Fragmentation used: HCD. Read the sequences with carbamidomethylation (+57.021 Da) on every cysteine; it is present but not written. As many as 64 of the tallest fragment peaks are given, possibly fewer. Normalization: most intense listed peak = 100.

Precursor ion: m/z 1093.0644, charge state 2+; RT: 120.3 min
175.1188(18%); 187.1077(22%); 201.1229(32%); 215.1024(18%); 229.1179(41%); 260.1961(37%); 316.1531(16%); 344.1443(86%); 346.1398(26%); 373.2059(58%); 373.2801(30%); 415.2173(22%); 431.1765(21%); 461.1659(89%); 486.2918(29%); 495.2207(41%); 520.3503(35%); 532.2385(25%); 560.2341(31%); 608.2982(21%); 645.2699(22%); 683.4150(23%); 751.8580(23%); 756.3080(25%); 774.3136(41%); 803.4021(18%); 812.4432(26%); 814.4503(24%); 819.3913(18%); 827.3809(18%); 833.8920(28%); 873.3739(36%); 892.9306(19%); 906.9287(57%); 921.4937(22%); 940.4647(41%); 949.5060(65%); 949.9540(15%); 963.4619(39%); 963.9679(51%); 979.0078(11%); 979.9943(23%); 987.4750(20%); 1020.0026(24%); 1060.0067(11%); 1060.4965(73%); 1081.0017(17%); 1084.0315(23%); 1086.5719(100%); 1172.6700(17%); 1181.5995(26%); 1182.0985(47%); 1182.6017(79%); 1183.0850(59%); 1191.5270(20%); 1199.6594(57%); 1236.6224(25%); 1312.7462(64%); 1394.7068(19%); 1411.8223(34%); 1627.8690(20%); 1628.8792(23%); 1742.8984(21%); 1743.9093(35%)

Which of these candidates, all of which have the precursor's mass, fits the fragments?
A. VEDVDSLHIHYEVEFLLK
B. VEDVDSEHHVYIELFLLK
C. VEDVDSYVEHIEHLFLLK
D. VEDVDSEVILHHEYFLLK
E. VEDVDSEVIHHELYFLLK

D.

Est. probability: 99%
Ion assignments: y_2 260.20, y_3 373.28, y_4 520.35, y_5 683.42, y_6 812.44, y_7 949.51, y_8 1086.57, y_9 1199.66, y_10 1312.75, y_11 1411.82, y_13 1627.87, y_13^2+ 814.45, y_14 1742.90, y_15^2+ 921.49, y_16^2+ 979.01, b_2 229.12, b_3 344.14, b_6 645.27, b_7 774.31, b_8 873.37, b_11 1236.62, b_13^2+ 751.86, b_15^2+ 906.93, b_16^2+ 963.46, b_17^2+ 1020.00, b_7-H2O 756.31, a_2 201.12, a_3 316.15, int. DV-CO 187.11, int. DV 215.10, int. VDSE 431.18, b_16^2+ 13C 963.97, y_13 13C 1628.88, y_14 13C 1743.91